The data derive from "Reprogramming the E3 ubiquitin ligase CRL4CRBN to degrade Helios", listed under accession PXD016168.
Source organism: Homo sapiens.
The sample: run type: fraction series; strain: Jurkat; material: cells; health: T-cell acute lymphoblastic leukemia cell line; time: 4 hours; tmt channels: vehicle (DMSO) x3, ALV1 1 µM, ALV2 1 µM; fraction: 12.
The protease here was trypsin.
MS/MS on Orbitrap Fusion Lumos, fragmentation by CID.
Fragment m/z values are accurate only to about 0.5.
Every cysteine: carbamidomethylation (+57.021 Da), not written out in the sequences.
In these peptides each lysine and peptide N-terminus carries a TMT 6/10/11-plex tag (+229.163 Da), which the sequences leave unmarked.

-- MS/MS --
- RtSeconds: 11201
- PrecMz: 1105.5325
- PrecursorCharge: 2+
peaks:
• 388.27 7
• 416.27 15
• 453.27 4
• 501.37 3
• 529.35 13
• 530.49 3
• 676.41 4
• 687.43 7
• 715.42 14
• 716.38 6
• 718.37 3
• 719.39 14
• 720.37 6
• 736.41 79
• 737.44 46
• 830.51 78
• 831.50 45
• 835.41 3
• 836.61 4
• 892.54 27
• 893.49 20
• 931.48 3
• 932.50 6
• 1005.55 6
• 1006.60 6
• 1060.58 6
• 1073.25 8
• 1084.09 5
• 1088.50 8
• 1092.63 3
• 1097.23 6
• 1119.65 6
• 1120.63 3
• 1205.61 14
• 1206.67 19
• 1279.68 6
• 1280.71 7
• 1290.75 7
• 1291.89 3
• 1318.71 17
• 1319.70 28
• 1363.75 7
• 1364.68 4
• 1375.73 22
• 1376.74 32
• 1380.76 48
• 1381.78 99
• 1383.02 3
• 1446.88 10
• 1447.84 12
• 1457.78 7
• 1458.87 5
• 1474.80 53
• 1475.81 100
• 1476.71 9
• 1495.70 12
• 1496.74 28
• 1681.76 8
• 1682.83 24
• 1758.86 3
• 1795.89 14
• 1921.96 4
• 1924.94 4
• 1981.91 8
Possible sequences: {"GELWDTCNIGVPWYDR": "secure"}
PTMs: only the fixed ones
Calculated mass: 2209.0465 Da
Error: +1.8 ppm
Source protein: Glycogen [starch] synthase, muscle (GYS1, P13807)
Position in protein: 131-146
Protein's organism: Homo sapiens
Stretches of unproven order: G1-E2, P12-W13, Y14-R16
Fragment annotation:
a2: 388.27
b2: 416.27
y3: 453.27
a3: 501.37
b3: 529.35
b3 13C: 530.49
a4: 687.43
b4: 715.42
b4 13C: 716.38
y5-H2O: 718.37
y5-NH3: 719.39
y5-NH3 13C: 720.37
y5: 736.41
y5 13C: 737.44
b5: 830.51
b5 13C: 831.50
y6: 835.41
y7: 892.54
b6: 931.48
y8: 1005.55
y9: 1119.65
y9 13C: 1120.63
b8: 1205.61
y10: 1279.68
a9: 1290.75
b9: 1318.71
y11-NH3: 1363.75
y11-NH3 13C: 1364.68
b10: 1375.73
y11: 1380.76
a11: 1446.88
b11-NH3: 1457.78
b11-NH3 13C: 1458.87
b11: 1474.80
y12: 1495.70
y13: 1681.76